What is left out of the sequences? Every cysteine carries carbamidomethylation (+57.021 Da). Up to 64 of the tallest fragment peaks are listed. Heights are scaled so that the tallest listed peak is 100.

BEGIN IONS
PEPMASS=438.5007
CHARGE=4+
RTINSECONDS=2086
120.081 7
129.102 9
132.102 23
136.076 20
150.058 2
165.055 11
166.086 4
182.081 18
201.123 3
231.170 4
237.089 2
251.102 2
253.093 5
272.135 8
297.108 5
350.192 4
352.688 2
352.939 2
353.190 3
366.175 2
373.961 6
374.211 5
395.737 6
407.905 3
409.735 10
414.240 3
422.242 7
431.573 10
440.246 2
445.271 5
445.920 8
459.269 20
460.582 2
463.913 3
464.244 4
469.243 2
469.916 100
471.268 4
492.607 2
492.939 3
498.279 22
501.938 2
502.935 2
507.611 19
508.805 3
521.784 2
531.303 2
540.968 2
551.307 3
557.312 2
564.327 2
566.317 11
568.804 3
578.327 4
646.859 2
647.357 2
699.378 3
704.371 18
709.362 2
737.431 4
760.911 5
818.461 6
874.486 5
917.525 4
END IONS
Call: RDAKLDKSQIHDIVL - 99%
Molecular formula: C76H131N23O24; Calculated mass: 1749.9737 Da; Intensity explained: 47%; Bonds covered: 10 of 14; Source protein: Heat shock cognate 71 kDa protein (HSPA8, P11142); Residues whose order the peaks leave open: R1-D2, A3-K4, L5-D6, S8-Q9
Assignments: 132.102 is y1; 231.170 is y2; 253.093 is int HD; 272.135 is b2; 350.192 is b6 2+; 366.175 is int IHD; 414.240 is b7 2+; 431.573 is b11 3+; 469.916 is b12 3+; 471.268 is b4; 507.611 is b13 3+; 521.784 is b9 2+; 578.327 is b10 2+; 646.859 is b11 2+; 647.357 is b11 2+ 13C; 699.378 is b6; 704.371 is b12 2+; 760.911 is b13 2+

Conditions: Species: Homo sapiens. Experimental condition: strain: HEK 293T; extract: chymotrypsin digest. The digest was prepared with chymotrypsin. The instrument was Q Exactive, and the fragmentation method was HCD.